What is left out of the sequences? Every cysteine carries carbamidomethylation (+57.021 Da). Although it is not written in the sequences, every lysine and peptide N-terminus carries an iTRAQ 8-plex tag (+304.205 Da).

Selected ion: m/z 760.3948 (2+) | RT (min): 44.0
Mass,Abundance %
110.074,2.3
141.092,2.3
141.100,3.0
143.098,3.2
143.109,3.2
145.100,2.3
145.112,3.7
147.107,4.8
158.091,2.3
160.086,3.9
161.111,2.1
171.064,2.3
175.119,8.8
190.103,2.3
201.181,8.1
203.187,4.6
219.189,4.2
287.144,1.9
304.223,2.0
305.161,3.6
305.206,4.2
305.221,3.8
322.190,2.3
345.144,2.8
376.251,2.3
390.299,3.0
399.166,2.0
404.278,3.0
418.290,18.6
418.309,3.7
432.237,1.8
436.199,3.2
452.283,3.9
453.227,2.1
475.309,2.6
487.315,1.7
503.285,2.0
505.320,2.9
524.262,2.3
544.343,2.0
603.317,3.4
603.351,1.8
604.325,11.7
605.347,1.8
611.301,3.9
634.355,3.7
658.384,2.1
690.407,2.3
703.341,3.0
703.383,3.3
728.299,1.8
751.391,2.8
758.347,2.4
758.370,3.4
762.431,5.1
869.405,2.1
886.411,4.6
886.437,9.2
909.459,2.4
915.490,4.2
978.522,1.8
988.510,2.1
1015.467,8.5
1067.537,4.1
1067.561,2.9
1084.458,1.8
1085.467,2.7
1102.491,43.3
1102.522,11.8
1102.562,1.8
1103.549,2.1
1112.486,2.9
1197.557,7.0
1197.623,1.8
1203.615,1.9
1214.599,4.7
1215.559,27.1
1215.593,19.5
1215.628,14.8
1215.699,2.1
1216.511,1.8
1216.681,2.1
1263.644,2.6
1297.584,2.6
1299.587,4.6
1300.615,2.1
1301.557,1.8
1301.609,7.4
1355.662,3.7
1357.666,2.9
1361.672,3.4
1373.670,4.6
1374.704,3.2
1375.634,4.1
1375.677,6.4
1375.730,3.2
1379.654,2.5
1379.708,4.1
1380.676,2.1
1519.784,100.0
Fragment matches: [(175.119, "y1+ +R"), (322.190, "y2+ +F"), (453.227, "y3+ +M"), (524.262, "y4+ +A"), (611.301, "y5+ +S"), (758.370, "y6+ +F"), (886.411, "y7+ +Q"), (1015.467, "y8+ +E"), (1102.491, "y9+ +S"), (418.290, "b1+ +I"), (505.320, "b2+ +S"), (762.431, "b4+ +EQ"), (1067.561, "b7+ +FSA"), (158.091, "y1-NH3+"), (305.161, "y2-NH3+"), (436.199, "y3-NH3+"), (869.405, "y7-NH3+"), (1085.467, "y9-NH3+"), (487.315, "b2-H2O+"), (978.522, "b6-H2O+"), (390.299, "a1+"), (751.391, "parent-H2O++"), (1519.784, "parent+")]
Shortlist:
1) ISEQFSAMFR (near certain)
Formula: C61[13C]7H106N17[15N]O19S; Precursor mass error: -3.8 ppm; Intensity explained: 42%; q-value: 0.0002; From protein: Tubulin beta-6 chain (Tubb6, Q922F4); Residues: 381-390; Species: Mus musculus; Neutral mass: 1518.775 Da; Order not shown by the fragments: none

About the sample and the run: Sampled organism(s): Mus musculus. Conditions of this sample: material: cultured fibroblast cells; time: 24 h treatment; medium: DMEM with 10% fetal bovine serum; mixed in run: normal NIH-3T3 and Ras-transformed NIH-3T3 cells treated with vehicle (DMSO), geldanamycin, PU-H71 or pochoxime A. The proteins were cleaved with trypsin. MS used: TripleTOF 5600.